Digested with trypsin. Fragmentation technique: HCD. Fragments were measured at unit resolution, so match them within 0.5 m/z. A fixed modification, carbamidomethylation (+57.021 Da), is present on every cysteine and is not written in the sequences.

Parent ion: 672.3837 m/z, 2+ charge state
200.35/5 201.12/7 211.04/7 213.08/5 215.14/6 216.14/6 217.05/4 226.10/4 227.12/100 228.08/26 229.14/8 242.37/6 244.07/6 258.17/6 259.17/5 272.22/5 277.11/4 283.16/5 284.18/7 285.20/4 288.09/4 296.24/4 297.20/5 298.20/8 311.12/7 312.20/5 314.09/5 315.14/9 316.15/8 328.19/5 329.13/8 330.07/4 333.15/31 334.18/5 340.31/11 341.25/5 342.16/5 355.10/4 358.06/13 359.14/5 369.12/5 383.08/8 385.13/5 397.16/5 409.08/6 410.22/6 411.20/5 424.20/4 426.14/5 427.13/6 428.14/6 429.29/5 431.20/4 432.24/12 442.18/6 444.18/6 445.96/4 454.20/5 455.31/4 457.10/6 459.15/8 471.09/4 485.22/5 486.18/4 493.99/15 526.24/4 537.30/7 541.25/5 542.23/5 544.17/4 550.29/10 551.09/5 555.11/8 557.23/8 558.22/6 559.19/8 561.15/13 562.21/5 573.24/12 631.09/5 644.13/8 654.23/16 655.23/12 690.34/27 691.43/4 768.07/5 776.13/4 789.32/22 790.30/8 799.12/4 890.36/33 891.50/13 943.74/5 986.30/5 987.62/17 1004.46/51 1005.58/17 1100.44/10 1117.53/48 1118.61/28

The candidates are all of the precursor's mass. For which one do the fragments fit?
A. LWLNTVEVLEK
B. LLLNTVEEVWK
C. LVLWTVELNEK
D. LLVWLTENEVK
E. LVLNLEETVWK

LLLNTVEEVWK, labeled B.

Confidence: firm, 99%
Marked peaks: y2 333.15, y3 432.24, y4 561.15, y5 690.34, y6 789.32, y7 890.36, y8 1004.46, y9 1117.53, y9^2 559.19, b2 227.12, b3 340.31, b4 454.20, b6 654.23, y2-H2O 315.14, y9-NH3 1100.44, y9-H2O^2 550.29, b5-H2O 537.30, y4 iso1 562.21, y5 iso1 691.43, y6 iso1 790.30, y7 iso1 891.50, y8 iso1 1005.58, y9 iso1 1118.61